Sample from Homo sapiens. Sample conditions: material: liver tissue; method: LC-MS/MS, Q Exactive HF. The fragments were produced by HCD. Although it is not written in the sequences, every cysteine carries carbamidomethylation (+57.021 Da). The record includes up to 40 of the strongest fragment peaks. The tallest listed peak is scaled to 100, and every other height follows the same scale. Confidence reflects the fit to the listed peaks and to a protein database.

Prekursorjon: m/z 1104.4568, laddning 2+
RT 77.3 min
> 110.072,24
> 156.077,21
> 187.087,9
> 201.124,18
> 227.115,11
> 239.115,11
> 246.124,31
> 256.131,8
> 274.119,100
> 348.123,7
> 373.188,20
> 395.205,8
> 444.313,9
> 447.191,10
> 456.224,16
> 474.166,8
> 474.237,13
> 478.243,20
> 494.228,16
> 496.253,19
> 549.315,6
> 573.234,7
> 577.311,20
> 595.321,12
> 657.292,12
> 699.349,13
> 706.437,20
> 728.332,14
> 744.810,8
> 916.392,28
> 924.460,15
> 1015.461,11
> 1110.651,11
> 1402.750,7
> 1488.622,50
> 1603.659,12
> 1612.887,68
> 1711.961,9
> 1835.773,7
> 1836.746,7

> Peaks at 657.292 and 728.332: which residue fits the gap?
It works out to 71.040, which fits alanine (A) (residue mass 71.037).

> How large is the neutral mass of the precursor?
Taking the proton mass 1.00728 off the m/z and then multiplying by 2 gives 2206.899 Da.

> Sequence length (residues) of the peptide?
Residue count: 19.

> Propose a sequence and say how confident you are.
SWVTMDPSCEVGMAYSMEK
Chance of being right: 0.99

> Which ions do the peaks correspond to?
494.228: y4, 657.292: y5, 728.332: y6, 916.392: y8, 1015.461: y9, 1488.622: y13, 744.810: y13 2+, 1603.659: y14, 274.119: b2, 373.188: b3, 474.237: b4, 456.224: b4-H2O, 246.124: a2, 201.124: int. VT, 348.123: int. TMD, 447.191: int. VTMD, 474.166: int. PSCE, 573.234: int. PSCEV